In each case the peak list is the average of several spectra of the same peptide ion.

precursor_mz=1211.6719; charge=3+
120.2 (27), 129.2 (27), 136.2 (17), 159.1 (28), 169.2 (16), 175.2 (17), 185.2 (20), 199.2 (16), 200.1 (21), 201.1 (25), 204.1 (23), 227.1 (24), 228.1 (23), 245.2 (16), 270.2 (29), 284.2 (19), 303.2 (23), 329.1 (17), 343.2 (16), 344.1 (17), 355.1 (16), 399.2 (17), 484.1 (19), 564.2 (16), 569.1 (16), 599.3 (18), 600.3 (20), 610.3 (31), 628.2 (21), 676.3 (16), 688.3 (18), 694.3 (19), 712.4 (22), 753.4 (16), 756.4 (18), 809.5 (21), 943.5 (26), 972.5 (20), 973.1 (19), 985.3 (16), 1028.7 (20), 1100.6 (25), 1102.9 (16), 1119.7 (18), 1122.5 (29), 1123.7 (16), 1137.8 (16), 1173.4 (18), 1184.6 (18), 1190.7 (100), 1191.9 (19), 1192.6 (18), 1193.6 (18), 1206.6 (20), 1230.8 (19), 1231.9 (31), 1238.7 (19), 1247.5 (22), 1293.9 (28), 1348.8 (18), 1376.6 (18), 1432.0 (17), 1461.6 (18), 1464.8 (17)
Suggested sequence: IGVIESLLAKVDILILGGGM[Oxidation]IYTFYKAQGYSVGK
Confidence: 99%
Mods: oxidation on M20
Fragment matches:
ion	m/z
y2	204.1
y3	303.2
y6	610.3
y8	809.5
y10	1100.6
y11	1247.5
y13²⁺	756.4
y17²⁺	943.5
y18²⁺	972.5
y19²⁺	1028.7
y27²⁺	1461.6
b3	270.2
b6	599.3
b7	712.4
b11	1123.7
b12	1238.7
b13²⁺	676.3
b14	1464.8
b23²⁺	1193.6
b7-H2O	694.3
b23-H2O²⁺	1184.6
y12 or b25²⁺	1348.8
immonium F	120.2
immonium Y	136.2

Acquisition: Sample species: Zea mays. Peptides were fragmented with HCD. Expect fragment mass errors of up to 0.5 m/z.